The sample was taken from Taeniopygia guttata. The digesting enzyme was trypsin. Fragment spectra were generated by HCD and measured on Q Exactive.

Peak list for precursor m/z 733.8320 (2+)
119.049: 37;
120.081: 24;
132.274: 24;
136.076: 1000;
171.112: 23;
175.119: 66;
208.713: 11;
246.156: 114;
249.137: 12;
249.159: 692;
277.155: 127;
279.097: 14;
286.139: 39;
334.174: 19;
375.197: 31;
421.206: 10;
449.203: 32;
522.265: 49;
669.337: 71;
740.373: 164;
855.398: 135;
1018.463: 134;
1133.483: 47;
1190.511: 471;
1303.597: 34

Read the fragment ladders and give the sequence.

Neutral precursor mass: 1465.649 Da, from m/z 733.8320 at charge 2+.

y-ion series, C-terminus onward, starting at 19.018 (water plus a proton):
y1 175.119: +156.101 = R
y2 246.156: +71.037 = A
y3 375.197: +129.041 = E
y4 522.265: +147.068 = F
y5 669.337: +147.072 = F
y6 740.373: +71.036 = A
y7 855.398: +115.025 = D
y8 1018.463: +163.065 = Y
y9 1133.483: +115.020 = D
y10 1190.511: +57.028 = G
y11 1303.597: +113.086 = L/I
From the final y ion to the full peptide (MH+): 163.06 = Y

Beginning at a proton (1.007), read the b ions from the N-terminus:
b2 277.155: +276.148 = a mass that would fit L/I + Y
b3 334.174: +57.019 = G
b4 449.203: +115.029 = D

This spectrum was matched to YLGDYDAFFEAR, which has a computed mass of 1465.651 Da. These steps cannot tell L from I.

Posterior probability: 99%
Ions assigned:
120.081  imm F
136.076  imm Y
171.112  int. LG
175.119  y1+
246.156  y2+
249.159  a2+
277.155  b2+
279.097  int. DY
286.139  int. LGD
334.174  b3+
375.197  y3+
421.206  a4+
449.203  b4+
522.265  y4+
669.337  y5+
740.373  y6+
855.398  y7+
1018.463  y8+
1133.483  y9+
1190.511  y10+
1303.597  y11+